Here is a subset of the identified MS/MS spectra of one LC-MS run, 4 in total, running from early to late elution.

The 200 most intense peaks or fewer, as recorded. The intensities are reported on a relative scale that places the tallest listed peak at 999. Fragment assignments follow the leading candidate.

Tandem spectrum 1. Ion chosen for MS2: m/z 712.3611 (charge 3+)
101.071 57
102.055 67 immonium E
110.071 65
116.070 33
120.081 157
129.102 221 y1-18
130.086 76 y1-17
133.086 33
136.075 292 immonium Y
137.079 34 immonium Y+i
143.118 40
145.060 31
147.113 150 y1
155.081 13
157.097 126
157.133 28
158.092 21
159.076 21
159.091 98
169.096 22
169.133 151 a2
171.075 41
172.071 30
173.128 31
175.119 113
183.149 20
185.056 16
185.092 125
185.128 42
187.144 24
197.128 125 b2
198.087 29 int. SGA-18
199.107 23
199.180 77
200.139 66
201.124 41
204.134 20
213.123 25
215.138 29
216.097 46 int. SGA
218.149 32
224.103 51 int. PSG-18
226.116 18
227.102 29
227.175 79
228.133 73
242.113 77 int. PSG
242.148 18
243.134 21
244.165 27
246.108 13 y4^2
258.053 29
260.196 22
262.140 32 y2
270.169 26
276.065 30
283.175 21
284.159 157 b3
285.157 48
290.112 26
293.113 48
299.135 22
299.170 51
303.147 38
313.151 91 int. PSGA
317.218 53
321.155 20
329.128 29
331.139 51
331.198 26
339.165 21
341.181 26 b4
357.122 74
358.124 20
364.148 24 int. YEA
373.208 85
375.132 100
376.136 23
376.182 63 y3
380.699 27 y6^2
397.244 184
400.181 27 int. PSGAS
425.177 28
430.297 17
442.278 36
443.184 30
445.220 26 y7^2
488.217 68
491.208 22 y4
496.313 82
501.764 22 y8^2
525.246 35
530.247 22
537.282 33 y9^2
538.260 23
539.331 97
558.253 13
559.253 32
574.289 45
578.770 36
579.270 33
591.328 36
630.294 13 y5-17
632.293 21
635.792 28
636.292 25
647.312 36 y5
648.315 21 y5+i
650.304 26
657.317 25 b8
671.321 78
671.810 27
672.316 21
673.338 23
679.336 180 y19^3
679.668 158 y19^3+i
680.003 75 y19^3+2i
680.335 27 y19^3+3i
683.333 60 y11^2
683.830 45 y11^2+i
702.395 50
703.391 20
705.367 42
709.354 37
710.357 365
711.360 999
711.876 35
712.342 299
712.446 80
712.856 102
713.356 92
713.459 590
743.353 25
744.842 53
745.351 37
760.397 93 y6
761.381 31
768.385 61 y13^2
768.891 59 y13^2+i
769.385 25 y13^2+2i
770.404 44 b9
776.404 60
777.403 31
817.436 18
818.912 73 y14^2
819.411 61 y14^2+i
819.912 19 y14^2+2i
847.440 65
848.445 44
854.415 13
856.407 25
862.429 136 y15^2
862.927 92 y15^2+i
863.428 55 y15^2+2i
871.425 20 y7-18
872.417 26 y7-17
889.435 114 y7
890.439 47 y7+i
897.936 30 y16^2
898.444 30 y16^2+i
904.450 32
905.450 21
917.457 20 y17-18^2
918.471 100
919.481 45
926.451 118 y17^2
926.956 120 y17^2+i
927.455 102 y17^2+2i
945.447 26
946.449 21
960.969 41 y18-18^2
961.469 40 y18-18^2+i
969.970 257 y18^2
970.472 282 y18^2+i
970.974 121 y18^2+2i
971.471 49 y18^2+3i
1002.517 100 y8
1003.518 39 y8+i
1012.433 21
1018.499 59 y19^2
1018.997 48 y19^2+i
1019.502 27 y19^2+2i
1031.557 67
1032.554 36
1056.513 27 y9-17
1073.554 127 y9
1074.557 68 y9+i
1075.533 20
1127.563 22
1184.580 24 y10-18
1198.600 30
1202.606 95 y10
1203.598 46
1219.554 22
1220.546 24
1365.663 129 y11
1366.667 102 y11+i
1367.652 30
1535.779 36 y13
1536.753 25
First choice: VPSGASTGIYEALELRDNDK (0.99)
Mods: none | Monoisotopic mass: 2134.0542 Da | Order not shown by the fragments: none

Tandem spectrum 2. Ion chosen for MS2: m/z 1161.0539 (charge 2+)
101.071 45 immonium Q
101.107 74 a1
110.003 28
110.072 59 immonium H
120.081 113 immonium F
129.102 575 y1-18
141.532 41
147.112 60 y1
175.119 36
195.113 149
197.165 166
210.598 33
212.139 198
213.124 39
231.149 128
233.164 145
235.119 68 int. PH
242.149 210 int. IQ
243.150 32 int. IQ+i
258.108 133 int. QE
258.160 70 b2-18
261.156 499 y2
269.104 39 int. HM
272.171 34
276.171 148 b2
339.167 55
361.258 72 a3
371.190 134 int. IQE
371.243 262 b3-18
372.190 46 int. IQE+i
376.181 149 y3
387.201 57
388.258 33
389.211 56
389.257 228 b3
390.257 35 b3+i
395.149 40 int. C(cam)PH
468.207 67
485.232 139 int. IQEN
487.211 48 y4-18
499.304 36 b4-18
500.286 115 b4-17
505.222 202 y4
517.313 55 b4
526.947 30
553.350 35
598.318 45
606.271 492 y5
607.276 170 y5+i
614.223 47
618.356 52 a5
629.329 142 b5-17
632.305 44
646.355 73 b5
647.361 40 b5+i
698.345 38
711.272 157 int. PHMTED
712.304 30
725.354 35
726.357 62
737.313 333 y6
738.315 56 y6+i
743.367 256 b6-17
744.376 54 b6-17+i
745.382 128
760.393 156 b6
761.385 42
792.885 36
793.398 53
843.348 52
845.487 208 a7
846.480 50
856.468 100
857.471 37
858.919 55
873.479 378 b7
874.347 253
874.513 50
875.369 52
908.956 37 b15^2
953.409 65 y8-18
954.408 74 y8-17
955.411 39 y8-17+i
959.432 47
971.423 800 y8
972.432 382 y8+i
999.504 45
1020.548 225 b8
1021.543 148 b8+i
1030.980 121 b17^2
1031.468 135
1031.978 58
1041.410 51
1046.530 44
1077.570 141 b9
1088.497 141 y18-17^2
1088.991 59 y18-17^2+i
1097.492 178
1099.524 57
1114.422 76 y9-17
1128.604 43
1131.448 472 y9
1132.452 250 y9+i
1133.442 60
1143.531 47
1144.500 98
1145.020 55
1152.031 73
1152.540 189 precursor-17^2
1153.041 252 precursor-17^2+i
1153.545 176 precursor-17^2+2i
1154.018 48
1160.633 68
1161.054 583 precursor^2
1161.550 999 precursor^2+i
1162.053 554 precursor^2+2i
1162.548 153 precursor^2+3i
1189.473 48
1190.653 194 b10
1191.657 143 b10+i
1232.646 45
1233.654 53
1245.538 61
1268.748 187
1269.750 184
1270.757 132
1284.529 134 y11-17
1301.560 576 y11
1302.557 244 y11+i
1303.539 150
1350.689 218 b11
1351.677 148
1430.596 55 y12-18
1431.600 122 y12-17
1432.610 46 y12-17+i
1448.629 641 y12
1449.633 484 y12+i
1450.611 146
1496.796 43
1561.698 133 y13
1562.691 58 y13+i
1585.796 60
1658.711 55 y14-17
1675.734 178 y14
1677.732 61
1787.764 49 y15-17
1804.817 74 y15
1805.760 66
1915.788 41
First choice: KFIQENIFGIC(cam)PHMTEDNK (0.99)
Mods: carbamidomethylation on C11 | Monoisotopic mass: 2320.0980 Da | Order not shown by the fragments: K1-F2, P12-H13

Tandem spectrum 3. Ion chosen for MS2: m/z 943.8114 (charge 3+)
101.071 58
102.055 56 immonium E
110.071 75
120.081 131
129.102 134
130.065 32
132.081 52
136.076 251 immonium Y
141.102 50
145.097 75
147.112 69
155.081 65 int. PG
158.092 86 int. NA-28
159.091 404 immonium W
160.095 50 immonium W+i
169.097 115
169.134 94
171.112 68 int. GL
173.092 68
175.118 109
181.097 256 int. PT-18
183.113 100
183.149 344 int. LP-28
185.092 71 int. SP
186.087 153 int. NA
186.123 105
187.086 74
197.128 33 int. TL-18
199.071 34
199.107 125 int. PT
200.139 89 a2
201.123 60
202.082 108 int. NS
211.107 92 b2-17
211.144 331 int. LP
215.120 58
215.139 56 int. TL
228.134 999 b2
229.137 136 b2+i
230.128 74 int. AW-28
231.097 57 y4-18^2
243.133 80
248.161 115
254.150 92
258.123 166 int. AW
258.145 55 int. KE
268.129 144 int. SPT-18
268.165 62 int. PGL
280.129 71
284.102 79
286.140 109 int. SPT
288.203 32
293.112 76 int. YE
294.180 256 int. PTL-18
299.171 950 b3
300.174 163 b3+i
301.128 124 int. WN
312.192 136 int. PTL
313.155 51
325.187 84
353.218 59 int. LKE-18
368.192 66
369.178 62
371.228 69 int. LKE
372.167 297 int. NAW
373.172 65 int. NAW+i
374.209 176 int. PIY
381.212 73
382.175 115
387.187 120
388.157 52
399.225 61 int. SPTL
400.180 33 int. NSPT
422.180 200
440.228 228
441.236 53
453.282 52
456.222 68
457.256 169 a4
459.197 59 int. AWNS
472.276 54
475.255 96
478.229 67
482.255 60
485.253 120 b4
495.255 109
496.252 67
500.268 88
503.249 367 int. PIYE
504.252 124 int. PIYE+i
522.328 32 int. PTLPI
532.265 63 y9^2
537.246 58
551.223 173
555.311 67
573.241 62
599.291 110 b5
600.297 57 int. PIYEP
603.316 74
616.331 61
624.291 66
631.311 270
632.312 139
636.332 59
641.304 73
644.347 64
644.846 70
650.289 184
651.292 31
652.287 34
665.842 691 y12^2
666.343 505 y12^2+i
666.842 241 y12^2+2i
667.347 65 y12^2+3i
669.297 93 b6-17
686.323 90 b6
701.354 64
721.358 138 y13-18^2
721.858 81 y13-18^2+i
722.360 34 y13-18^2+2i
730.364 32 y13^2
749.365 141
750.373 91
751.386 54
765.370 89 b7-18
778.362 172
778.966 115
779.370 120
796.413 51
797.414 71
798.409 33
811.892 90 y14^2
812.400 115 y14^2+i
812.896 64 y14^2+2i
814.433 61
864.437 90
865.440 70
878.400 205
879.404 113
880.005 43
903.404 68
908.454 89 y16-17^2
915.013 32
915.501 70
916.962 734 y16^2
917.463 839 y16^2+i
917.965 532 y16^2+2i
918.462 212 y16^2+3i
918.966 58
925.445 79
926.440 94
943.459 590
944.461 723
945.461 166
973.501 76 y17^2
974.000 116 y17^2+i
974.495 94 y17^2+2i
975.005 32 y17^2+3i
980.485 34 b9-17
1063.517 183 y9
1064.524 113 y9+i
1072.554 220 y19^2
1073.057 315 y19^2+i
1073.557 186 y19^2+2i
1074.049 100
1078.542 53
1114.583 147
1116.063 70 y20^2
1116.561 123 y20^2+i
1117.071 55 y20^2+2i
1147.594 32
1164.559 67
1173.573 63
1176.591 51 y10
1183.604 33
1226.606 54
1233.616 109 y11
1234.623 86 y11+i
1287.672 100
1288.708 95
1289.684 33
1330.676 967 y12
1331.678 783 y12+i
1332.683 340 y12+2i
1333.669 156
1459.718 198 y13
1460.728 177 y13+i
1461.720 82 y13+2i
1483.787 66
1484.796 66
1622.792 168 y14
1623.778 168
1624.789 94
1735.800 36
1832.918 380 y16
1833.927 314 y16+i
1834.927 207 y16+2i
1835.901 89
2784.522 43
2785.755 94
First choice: INAWNSPTLPIYEPGLKEVVESC(cam)RG (0.99)
Mods: carbamidomethylation on C23 | Monoisotopic mass: 2828.4167 Da | Order not shown by the fragments: I1-N2, P7-T8, P10-I11, K17-G25

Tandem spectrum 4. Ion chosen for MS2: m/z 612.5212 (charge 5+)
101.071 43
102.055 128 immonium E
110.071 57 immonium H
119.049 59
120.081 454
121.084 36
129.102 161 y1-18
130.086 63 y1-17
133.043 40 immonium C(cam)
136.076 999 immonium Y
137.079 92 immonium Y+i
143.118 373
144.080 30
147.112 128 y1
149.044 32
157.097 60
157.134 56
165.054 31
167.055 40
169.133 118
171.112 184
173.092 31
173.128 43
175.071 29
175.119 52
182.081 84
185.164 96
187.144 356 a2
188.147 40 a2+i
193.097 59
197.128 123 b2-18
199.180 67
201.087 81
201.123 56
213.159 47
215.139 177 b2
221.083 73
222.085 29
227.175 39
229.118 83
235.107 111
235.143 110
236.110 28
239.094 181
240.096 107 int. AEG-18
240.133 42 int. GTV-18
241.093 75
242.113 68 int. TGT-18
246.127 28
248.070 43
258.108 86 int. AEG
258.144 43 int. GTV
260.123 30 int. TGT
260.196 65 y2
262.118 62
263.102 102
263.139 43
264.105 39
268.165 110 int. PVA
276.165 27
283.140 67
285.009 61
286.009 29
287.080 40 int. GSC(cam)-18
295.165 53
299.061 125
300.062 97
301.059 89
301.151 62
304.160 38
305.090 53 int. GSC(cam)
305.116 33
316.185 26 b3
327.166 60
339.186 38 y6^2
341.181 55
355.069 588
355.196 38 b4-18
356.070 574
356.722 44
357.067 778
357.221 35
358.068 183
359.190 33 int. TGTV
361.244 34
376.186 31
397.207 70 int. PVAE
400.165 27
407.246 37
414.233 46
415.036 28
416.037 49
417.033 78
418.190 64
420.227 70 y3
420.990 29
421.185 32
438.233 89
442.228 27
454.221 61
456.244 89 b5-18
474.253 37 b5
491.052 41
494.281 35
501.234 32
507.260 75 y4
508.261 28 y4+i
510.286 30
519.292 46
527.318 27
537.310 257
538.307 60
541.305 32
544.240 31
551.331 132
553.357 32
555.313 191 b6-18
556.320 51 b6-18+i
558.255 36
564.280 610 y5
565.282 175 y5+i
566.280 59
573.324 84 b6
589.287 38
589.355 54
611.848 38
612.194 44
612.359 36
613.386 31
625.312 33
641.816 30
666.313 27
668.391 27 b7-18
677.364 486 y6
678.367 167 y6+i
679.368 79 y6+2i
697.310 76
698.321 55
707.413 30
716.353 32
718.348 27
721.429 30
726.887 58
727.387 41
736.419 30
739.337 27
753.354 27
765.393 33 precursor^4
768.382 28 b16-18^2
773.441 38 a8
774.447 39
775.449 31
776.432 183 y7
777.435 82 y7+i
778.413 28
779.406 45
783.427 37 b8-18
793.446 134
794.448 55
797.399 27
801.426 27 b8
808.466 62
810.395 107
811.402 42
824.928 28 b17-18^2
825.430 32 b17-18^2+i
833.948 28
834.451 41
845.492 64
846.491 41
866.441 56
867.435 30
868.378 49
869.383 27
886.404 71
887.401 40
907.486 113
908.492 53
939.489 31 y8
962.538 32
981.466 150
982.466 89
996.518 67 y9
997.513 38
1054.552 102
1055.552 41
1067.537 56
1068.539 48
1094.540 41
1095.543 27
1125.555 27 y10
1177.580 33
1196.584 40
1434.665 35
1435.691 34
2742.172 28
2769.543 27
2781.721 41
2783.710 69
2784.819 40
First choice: TLTGTVIDSGDGVTHVIPVAEGYVIGSC(cam)IK (0.90)
Mods: carbamidomethylation on C28 | Monoisotopic mass: 3057.5693 Da | Order not shown by the fragments: T1-L2, G4-T5, I7-D8, S9-A20

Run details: The analysed material came from Homo sapiens. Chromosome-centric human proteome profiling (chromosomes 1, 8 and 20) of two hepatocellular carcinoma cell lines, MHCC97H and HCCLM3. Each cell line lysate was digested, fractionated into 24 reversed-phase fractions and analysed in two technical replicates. Recorded for this sample: run type: fraction series; strain: HCCLM3; material: cells; health: hepatocellular carcinoma; method: Q Exactive, data-dependent LC-MS/MS. Fragmentation = HCD.